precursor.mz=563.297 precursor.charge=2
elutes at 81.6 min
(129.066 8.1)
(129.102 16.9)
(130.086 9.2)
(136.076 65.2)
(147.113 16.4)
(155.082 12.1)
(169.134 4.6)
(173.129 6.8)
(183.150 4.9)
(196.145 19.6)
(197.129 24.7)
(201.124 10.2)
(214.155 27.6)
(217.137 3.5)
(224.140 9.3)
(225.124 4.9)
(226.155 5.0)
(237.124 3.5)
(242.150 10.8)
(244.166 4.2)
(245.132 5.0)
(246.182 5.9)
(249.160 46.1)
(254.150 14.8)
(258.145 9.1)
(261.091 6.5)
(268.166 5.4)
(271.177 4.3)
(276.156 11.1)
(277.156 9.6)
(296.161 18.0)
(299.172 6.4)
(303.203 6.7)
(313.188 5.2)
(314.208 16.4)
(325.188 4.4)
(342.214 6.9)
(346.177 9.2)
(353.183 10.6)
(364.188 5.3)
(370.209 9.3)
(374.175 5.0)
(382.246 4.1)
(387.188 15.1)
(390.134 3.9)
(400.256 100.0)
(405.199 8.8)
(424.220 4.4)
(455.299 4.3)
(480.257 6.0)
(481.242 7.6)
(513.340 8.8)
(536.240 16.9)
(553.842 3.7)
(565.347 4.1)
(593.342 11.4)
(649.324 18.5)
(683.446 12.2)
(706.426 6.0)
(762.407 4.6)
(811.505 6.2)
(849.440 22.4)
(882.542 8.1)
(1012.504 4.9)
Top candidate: LYSILMEEK
Confidence in the match: 99%
Modified residues: none
Formula: C51H84N10O16S
Calculated mass: 1124.5787 Da
Bonds covered: 8 of 8
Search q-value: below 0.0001
Protein match: site-specific DNA-methyltransferase (adenine-specific) (HMPREF0397_1331, D5RDP6)
Residues: 148-156
Protein's organism: Fusobacterium nucleatum
Measured neutral mass: 1124.579 Da
Residues whose order the peaks leave open: none
Explained peaks: [(129.102, "y1-H2O"), (130.086, "y1-NH3"), (136.076, "immonium Y"), (147.113, "y1"), (249.160, "a2"), (258.145, "y2-H2O"), (276.156, "y2"), (277.156, "b2"), (314.208, "internal-SIL"), (346.177, "b3-H2O"), (364.188, "b3"), (374.175, "internal-LME"), (387.188, "y3-H2O"), (390.134, "internal-MEE"), (405.199, "y3"), (536.240, "y4"), (649.324, "y5"), (762.407, "y6"), (849.440, "y7"), (1012.504, "y8")]
Likely interfering peptide: QLAGAGLIPGVK/2 at m/z 562.35, with b2 242.150, y2 246.182, y3 303.203, b3 313.188, b4 370.209, y4 400.256, y5 513.340, y7 683.446, y9 811.505, y10 882.542

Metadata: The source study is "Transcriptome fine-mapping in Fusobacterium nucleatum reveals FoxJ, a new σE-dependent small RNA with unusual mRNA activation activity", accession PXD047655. Taxon: Fusobacterium nucleatum subsp. nucleatum ATCC 23726. The sample: strain: ATCC 23726; material: cells; genome: NZ_CP028109.1. Enzyme used for proteolysis: trypsin. Instrument and fragmentation method: Orbitrap Fusion, HCD.